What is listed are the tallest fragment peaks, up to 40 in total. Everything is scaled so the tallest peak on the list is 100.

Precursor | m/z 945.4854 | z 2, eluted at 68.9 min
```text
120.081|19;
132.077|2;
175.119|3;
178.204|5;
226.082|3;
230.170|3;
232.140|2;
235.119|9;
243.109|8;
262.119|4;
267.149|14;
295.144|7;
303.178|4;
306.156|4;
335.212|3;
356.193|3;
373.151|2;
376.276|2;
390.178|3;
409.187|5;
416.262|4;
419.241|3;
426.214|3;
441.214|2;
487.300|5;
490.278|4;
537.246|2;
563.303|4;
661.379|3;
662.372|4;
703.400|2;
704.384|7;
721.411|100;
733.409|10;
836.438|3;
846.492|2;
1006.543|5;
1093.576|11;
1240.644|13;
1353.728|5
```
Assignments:
  175.12 y1 +R
  232.14 y2 +G
  303.18 y3 +A
  416.26 y4 +L
  487.30 y5 +A
  721.41 y7 +PH
  836.44 y8 +D
  1006.54 y10 +GL
  1093.58 y11 +S
  1240.64 y12 +F
  1353.73 y13 +L
  295.14 b2 +FF
  409.19 b3 +N
  537.25 b4 +Q
  704.38 y7-NH3
  267.15 a2
  235.12 int(PH)
  243.11 int(NQ)
  262.12 int(FN)
  306.16 int(PHA)
  356.19 int(NQL)
  390.18 int(FNQ)
  419.24 int(PHAL)
  490.28 int(PHALA)
  120.08 F immonium
Candidate peptides:
1. FFNQLFSGLDPHALAGR 0.99
PTMs: none
Monoisotopic mass: 1888.9584 Da
Explained intensity: 83%
Backbone bonds with an ion: 13 of 16
From protein: Cysteine sulfinic acid decarboxylase (Csad, Q9DBE0)
Location: 89-105
Taxon: Mus musculus
Precursor neutral mass: 1888.956 Da
Order not fixed by the main ion series: G8-L9, P11-H12

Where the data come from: Species sampled: Mus musculus. The sample: run type: fraction series; material: liver; genotype: Hlcs floxed; time: 24 h fasted; tmt mix: eGFP-injected control and iCre-injected Hlcs liver knockout; fraction: 12. Proteins were cut into peptides with trypsin. The instrument in this experiment was Orbitrap Fusion Lumos; ions were fragmented by HCD.